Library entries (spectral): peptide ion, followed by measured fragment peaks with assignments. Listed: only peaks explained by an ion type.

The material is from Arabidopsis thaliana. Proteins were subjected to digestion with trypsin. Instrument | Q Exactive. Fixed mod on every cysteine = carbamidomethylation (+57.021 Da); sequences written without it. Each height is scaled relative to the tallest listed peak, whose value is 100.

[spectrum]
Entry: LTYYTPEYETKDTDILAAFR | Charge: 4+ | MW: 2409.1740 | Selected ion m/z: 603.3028
360.192=14 b3-H2O+
393.222=34 y3+
464.263=100 y4+
577.342=55 y5+
620.256=6 internal PEYET
624.303=10 b5-H2O+
771.895=19 y13++
884.944=26 y15++
906.507=9 y8+
935.471=11 y16++
1021.534=25 y9+
1149.624=8 y10+
1250.677=11 y11+
1720.749=28 b14+
Certainty: 99%